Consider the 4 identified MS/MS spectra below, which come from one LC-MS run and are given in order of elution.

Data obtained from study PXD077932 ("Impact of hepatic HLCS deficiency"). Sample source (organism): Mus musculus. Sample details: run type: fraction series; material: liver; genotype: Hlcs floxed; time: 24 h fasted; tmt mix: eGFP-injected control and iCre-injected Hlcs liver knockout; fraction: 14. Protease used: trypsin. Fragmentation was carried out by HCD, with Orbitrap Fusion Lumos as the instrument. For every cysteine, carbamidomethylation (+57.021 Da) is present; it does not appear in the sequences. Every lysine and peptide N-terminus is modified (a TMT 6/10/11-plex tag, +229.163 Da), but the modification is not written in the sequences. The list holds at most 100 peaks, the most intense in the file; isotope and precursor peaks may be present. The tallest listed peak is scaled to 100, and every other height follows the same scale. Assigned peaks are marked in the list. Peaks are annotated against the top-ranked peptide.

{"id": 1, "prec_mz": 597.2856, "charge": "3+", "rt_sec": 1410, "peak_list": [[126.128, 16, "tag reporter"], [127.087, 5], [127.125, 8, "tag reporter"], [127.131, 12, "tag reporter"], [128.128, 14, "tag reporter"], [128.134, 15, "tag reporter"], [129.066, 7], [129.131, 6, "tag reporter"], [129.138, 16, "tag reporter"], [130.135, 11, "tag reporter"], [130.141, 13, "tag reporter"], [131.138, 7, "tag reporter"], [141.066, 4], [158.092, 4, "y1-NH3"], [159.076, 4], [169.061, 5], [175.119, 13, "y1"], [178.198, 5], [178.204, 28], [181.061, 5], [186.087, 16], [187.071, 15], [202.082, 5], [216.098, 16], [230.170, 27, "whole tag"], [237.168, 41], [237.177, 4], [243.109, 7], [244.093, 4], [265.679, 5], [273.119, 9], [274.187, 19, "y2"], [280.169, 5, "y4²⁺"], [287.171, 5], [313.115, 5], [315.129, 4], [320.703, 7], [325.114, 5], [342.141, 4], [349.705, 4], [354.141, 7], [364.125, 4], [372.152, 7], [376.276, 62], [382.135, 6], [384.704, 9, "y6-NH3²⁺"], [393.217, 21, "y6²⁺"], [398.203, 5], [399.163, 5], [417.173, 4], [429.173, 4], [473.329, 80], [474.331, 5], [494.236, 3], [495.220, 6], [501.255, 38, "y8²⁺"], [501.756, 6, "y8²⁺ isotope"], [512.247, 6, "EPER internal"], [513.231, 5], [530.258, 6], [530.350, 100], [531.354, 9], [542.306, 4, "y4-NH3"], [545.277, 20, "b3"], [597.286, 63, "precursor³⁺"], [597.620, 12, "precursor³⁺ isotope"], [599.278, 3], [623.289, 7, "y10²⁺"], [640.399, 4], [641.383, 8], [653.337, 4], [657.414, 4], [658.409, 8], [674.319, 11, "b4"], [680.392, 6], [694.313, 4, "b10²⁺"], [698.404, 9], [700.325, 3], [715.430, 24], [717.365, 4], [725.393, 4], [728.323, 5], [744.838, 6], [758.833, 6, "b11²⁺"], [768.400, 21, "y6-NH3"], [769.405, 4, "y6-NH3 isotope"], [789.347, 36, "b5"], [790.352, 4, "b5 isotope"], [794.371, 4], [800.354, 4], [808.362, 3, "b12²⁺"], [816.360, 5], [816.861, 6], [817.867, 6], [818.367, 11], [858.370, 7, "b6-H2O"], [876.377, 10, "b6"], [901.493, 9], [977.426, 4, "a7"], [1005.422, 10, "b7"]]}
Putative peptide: EADEDSEPEREVR
Match confidence: very strong
Alternatives: n/a
Mass error: +1.2 ppm | Protein's organism: Mus musculus

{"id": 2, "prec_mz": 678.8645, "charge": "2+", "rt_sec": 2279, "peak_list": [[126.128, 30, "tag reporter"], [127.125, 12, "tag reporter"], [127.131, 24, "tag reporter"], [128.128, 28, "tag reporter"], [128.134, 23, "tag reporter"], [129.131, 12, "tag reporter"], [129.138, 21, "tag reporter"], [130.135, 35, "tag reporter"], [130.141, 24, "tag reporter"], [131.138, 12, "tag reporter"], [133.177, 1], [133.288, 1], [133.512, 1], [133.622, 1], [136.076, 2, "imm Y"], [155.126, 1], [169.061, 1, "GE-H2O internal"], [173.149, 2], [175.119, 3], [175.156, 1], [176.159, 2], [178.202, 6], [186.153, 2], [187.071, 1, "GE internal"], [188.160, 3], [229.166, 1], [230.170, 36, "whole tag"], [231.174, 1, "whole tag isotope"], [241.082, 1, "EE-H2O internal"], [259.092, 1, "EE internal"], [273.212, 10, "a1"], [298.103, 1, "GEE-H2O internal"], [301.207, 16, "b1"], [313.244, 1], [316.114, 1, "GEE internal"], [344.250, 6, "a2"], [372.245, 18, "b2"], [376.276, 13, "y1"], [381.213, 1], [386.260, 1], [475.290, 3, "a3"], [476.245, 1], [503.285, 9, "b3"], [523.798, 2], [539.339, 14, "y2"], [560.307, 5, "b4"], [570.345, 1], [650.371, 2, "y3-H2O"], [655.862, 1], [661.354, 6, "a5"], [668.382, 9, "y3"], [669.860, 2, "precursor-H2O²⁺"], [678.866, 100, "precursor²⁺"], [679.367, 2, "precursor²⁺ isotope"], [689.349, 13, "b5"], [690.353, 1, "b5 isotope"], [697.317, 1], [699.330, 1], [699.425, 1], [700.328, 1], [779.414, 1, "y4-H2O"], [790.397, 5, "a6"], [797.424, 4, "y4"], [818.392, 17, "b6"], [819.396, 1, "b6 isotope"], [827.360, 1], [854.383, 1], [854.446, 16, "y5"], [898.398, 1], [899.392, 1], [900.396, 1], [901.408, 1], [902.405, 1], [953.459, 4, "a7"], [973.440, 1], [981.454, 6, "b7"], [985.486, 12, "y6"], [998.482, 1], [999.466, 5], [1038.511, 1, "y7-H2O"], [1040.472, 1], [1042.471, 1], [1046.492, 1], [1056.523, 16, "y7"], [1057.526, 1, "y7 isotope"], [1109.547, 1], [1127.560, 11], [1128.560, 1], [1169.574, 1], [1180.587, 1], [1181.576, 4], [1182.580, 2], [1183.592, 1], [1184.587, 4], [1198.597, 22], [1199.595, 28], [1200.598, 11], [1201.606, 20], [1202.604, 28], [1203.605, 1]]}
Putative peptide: AAMGEEYK
Match confidence: very strong
Alternatives: n/a
Mass error: -1.2 ppm | Protein's organism: Mus musculus

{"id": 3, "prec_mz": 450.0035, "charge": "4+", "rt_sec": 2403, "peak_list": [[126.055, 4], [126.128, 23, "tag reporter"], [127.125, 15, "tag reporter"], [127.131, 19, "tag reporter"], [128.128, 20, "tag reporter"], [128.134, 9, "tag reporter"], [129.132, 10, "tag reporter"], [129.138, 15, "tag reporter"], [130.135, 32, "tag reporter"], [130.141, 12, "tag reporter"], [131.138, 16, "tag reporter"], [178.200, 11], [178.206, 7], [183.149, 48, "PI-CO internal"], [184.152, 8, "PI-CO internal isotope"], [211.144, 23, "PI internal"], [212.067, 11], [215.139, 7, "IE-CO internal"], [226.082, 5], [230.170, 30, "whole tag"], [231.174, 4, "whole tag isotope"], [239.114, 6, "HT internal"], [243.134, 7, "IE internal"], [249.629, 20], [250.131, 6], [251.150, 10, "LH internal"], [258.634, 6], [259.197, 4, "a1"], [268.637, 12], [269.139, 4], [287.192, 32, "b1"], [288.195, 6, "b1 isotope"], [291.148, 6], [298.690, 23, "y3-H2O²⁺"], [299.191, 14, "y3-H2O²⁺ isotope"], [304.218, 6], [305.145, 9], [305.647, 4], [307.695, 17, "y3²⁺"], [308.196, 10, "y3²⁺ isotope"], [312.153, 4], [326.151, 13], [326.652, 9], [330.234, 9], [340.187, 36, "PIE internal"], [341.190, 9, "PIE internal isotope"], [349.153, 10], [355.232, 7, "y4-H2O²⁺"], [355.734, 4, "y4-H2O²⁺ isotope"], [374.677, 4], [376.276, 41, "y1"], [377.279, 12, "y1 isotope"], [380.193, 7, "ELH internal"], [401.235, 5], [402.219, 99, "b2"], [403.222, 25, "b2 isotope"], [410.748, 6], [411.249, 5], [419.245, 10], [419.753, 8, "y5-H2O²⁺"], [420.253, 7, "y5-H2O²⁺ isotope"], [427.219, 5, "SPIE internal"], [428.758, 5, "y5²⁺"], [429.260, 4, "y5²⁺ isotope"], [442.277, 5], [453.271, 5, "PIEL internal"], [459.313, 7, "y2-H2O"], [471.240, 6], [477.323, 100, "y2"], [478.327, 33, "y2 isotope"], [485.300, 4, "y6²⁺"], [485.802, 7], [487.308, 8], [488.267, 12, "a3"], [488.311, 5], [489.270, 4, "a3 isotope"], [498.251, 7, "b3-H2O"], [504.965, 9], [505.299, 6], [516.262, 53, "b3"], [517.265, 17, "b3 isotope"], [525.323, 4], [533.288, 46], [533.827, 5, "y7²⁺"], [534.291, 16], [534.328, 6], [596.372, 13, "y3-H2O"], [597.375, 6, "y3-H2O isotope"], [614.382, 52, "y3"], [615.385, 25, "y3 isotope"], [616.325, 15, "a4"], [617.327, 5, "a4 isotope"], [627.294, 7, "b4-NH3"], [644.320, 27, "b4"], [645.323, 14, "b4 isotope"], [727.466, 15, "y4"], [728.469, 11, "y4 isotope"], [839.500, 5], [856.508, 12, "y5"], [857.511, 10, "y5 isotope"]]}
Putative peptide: GDNQSPIELHTK
Match confidence: very strong
Alternatives: n/a
Mass error: +0.8 ppm | Protein's organism: Mus musculus

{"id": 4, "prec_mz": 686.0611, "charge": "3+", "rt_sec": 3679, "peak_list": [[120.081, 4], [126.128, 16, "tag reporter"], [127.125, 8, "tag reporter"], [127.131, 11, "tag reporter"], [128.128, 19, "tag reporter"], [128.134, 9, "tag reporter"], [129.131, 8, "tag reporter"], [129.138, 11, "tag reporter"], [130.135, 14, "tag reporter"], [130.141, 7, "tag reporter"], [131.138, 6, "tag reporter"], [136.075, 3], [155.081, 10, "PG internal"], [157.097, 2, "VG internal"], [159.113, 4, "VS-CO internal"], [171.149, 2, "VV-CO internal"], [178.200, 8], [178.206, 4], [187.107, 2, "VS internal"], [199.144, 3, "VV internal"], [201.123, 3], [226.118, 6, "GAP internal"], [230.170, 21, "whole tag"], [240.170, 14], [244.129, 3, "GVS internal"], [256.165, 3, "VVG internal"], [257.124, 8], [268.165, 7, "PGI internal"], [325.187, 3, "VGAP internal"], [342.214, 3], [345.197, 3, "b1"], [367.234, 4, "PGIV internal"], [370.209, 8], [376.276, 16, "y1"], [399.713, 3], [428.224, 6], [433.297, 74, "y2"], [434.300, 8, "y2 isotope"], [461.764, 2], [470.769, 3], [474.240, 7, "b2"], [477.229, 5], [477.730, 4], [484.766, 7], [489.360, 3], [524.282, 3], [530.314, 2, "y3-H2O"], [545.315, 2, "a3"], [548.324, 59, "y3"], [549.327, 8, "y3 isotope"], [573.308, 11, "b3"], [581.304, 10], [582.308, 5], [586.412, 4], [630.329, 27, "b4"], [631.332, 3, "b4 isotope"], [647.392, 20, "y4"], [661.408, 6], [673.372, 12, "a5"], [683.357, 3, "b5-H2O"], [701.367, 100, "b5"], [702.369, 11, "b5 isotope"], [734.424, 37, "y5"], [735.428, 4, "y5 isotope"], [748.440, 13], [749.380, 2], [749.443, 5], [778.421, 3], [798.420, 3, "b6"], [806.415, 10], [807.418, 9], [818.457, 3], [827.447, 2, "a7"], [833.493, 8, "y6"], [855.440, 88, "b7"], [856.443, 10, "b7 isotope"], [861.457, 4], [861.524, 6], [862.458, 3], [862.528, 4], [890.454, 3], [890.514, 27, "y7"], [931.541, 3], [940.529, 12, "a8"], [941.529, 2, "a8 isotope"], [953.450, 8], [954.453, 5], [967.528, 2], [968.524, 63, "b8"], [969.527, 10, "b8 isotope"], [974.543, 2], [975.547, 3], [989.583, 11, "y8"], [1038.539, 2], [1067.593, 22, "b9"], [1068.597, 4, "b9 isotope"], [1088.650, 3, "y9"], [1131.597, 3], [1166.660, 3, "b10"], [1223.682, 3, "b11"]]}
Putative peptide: DEVGAPGIVVGVSVDGK
Match confidence: very strong
Alternatives: n/a
Mass error: -0.1 ppm | Protein's organism: Mus musculus